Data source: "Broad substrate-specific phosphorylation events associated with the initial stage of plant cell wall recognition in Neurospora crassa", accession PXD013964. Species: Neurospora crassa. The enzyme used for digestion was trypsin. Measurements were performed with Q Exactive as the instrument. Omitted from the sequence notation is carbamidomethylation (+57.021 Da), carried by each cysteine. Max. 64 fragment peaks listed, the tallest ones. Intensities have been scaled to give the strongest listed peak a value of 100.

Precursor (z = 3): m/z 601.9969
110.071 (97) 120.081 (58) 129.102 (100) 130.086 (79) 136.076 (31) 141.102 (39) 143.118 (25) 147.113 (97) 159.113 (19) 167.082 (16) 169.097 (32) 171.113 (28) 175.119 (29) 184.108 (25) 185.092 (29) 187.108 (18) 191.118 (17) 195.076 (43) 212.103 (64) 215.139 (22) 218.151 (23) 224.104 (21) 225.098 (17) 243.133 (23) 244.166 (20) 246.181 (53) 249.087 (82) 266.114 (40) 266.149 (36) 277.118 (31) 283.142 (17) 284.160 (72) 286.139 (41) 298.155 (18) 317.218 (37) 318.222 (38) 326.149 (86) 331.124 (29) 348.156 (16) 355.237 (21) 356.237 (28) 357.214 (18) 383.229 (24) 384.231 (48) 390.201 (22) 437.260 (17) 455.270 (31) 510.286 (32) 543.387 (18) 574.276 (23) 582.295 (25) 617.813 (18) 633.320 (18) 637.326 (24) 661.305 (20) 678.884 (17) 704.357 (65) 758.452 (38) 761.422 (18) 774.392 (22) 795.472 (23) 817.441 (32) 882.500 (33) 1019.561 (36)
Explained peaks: 110.07 is H immonium | 120.08 is F immonium | 129.10 is y1-H2O+ | 130.09 is y1-NH3+ | 147.11 is y1+ | 184.11 is a2+ | 195.08 is b2-NH3+ | 212.10 is b2+ | 246.18 is y2+ | 266.11 is b3-NH3+ | 283.14 is b3+ | 348.16 is int. AFE | 390.20 is int. FEL | 510.29 is y9++ | 543.39 is y5+ | 678.88 is y12-H2O++ | 761.42 is y13++ | 795.47 is y7+ | 882.50 is y8+ | 1019.56 is y9+
Candidate sequences:
  NPAFELIHSHDLALVK	confident
Modified residues: none
Molecular formula: C83H130N22O23
Calculated mass: 1802.9679 Da
Precursor mass error: +0.5 ppm
Intensity explained: 40%
Cleavages seen: 8 of 15
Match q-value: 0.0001
Order not shown by the fragments: N1-P2, F4-I7, H10-D11, L12-L14